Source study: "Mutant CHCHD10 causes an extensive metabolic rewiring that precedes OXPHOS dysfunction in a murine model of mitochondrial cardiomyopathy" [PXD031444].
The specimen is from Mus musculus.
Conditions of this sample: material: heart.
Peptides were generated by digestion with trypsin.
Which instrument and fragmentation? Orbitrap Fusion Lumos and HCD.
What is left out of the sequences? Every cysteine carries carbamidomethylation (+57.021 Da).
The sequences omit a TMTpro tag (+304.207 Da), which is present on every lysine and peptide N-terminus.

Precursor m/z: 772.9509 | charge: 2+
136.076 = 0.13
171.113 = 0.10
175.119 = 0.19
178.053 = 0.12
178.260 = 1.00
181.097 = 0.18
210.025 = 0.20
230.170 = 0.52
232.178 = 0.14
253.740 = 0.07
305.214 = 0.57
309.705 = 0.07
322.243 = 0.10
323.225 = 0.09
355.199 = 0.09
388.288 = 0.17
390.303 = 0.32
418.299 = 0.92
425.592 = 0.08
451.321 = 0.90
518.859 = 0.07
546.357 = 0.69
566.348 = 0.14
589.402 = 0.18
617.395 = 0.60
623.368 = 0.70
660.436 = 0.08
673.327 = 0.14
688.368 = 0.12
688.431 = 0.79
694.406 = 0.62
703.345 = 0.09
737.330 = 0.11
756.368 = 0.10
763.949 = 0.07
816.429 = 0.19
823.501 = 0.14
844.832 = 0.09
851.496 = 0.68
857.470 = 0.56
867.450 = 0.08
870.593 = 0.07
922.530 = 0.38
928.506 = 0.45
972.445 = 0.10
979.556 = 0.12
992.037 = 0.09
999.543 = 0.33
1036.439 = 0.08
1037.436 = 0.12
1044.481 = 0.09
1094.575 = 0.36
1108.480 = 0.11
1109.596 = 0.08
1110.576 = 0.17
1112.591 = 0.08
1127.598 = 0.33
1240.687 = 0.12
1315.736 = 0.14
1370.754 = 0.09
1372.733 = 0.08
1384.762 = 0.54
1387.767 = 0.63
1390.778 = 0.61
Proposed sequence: LQAAYAGDK
Match confidence: near certain
PTMs: only the fixed ones | Chemical formula: C57[13C]14H115N13[15N]4O20 | Calculated monoisotopic mass: 1543.8855 Da | Error: +1.1 ppm | Explained intensity: 59% | Cleavages seen: 8 of 8 | Precursor neutral mass: 1543.887 Da | Order not shown by the fragments: none
Peak identities:
418.299 b1+
451.321 y1+
688.431 b4+
623.368 y3+
546.357 b2+
851.496 b5+
694.406 y4+
617.395 b3+
305.214 cleaved tag
857.470 y5+
928.506 y6+
922.530 b6+
1094.575 b8+
1127.598 y8+
999.543 y7+
390.303 a1+
589.402 a3+
1110.576 y8-NH3+
823.501 a5+
566.348 y2+
136.076 imm. Y
979.556 b7+
660.436 a4+
1109.596 y8-H2O+
763.949 parent-H2O++